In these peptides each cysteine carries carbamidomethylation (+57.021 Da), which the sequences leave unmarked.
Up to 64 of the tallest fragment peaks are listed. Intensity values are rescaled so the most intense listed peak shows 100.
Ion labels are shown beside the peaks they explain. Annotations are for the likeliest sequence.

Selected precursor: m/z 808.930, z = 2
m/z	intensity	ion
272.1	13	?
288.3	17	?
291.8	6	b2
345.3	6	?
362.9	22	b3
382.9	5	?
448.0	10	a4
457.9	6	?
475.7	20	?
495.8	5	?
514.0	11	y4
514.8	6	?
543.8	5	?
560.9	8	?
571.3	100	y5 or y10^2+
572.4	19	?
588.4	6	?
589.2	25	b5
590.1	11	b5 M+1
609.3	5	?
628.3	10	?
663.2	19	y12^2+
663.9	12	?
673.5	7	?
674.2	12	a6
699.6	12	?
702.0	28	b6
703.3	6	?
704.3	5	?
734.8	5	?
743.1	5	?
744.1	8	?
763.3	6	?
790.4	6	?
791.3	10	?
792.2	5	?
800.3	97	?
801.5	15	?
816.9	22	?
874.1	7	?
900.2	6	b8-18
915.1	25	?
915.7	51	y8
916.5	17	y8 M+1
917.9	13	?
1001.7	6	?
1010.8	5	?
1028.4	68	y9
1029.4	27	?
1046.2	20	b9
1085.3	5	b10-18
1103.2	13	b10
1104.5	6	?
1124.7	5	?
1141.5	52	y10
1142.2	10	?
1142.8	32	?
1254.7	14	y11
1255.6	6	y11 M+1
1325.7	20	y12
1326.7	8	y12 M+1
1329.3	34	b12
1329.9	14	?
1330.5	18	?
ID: MCAILLDTKGPEIR
Conf.: 0.99
Modified residues: only the fixed ones
Calculated monoisotopic mass: 1615.8426 Da
Intensity explained: 52%
Bond coverage: 8 of 13
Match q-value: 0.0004
Precursor neutral mass: 1615.845 Da
Residues the ladder does not order: M1-C2, D7-K9, P11-E12, I13-R14

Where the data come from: Species sampled: Trichococcus patagoniensis. The study examines cold adaptation in the psychrotolerant bacterium Trichococcus patagoniensis, which grows best at 30 °C but can grow below 0 °C and produces exopolysaccharide in the cold. Proteomes of cells grown at 0 °C and 30 °C were compared in quadruplicate cultures. Each sample was split into 4 gel slices, and the exopolysaccharide was characterised. Experimental condition: strain: DSM 18806T; material: cells; treatment: growth at 30 °C; extract: French press lysate, in-gel tryptic digest; fraction: gel slice a. Protease for the digest: trypsin. Instrument used: LTQ Orbitrap. Fragmentation used: CID. Expect fragment mass errors of up to 0.5 m/z.